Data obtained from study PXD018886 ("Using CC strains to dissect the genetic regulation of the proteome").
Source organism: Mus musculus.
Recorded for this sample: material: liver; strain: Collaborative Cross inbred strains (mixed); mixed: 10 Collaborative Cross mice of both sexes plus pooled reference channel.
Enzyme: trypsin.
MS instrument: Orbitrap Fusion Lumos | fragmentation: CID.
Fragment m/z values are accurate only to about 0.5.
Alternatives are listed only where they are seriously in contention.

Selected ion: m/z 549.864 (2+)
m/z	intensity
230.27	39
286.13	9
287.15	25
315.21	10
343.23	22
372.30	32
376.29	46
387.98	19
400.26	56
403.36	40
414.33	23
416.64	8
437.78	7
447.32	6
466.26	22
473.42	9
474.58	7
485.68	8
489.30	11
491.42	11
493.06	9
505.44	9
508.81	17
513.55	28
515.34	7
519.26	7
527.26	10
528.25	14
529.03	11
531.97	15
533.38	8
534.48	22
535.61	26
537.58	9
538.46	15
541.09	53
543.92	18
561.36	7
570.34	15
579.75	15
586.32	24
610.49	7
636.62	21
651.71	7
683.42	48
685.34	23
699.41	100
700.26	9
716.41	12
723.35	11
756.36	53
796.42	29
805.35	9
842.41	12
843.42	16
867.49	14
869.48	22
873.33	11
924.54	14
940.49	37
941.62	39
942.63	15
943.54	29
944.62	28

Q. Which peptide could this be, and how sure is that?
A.
1. [TMT6plex]-LAVGLIAGR	very strong

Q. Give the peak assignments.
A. 586.32 (y6), 685.34 (y7), 756.36 (y8), 343.23 (b1), 414.33 (b2), 570.34 (b4), 683.42 (b5), 796.42 (b6), 867.49 (b7), 924.54 (b8), 286.13 (y3-NH3), 315.21 (a1), 541.09 (prec-H2O++)

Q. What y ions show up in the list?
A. y6, y7 and y8.

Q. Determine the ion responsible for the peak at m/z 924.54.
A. Peak at m/z 924.54, assigned b8: the first 8 residues (LAVGLIAG), charge 1+.